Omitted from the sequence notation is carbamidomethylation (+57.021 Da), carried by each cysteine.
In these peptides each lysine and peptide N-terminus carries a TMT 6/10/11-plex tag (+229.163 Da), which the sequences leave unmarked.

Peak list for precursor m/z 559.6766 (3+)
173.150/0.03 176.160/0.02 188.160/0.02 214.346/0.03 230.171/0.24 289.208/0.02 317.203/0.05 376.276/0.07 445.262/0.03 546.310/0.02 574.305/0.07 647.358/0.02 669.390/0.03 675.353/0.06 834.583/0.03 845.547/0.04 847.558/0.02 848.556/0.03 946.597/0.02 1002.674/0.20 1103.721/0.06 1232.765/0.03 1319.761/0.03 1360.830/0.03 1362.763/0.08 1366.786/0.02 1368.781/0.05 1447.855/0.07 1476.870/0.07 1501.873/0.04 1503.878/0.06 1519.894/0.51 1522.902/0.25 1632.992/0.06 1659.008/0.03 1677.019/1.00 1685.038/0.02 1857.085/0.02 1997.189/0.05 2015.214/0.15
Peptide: SQETPATKK, firm
Chemical formula: C65[13C]12H132N15[15N]3O22
Monoisotopic mass: 1676.0077 Da
Mass error: +0.1 ppm
Explained intensity: 53%
Cleavages seen: 6 of 8
Precursor neutral mass: 1676.008 Da
Residues whose order the peaks leave open: P5-A6, T7-K8
Explained peaks: 230.17 = cleaved tag | 289.21 = a1 | 317.20 = b1 | 376.28 = y1 | 445.26 = b2 | 546.31 = a3 | 574.31 = b3 | 647.36 = a4 | 675.35 = b4 | 834.58 = y3 | 1002.67 = y5 | 1103.72 = y6 | 1232.77 = y7 | 1360.83 = y8 | 1677.02 = parent

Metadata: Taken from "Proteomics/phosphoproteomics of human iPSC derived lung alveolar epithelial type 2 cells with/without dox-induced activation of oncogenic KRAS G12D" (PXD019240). The sample originates from Homo sapiens. Experimental condition: strain: iPSC line with NKX2-1 GFP and SFTPC tdTomato reporters; material: iPSC-derived alveolar epithelial type 2 cells; genotype: doxycycline-inducible KRAS G12D in AAVS1; extract: whole proteome; tmt mix: doxycycline vs vehicle. Cleavage enzyme: trypsin. Instrument | Q Exactive HF-X. Peaks come from MaxQuant's processed lists, in which most multiply charged fragments are given as 1+.